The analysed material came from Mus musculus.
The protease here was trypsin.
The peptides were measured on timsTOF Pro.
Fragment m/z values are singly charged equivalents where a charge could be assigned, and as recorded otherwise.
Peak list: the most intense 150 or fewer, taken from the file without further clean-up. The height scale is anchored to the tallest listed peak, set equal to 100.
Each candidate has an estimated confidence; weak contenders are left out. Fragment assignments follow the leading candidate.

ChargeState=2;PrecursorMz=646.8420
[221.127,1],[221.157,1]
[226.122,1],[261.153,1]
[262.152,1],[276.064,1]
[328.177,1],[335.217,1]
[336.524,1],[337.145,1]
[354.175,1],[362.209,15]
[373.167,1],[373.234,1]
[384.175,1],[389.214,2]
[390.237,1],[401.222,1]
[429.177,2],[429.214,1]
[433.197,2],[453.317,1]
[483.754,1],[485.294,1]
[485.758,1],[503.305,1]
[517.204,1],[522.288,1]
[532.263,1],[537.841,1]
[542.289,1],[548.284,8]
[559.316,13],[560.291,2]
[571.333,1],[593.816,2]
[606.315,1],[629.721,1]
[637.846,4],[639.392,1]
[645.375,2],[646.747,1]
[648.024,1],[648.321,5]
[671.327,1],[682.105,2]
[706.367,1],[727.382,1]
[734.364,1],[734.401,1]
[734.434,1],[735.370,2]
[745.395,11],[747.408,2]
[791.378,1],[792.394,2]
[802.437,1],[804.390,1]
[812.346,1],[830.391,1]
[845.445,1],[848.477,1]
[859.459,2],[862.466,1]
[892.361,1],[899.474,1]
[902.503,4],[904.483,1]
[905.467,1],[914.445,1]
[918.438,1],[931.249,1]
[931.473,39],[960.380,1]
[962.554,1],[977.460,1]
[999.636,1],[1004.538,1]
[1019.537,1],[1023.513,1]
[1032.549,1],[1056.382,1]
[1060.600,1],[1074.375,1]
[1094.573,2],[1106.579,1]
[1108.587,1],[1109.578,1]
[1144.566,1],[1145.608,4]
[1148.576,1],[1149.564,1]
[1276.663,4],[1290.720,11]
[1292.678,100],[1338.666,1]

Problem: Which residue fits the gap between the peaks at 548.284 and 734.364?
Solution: Measured gap 186.080 versus residue mass 186.079: a match to tryptophan (W).

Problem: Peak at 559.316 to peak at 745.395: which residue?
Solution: The match is tryptophan (W): gap 186.079, residue mass 186.079.

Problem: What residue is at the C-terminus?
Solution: K = lysine.

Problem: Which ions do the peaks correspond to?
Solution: y2 +NK (261.153) | y3 +Q (389.214) | y5 +GL (559.316) | y6 +W (745.395) | y7 +W (931.473) | y8 +K(hib) (1145.608) | b2 +FK(hib) (362.209) | b3 +W (548.284) | b4 +W (734.364) | b5 +G (791.378) | b6 +L (904.483) | y5-NH3 (542.289) | y7-NH3 (914.445) | a4 (706.367) | prec-H2O²⁺ (637.846) | prec (1292.678)

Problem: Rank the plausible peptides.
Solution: FK(hib)WWGLQNK
Confidence: 90%

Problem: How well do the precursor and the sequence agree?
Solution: Calculation gives m/z 646.8429, hence an error of -1.5 ppm.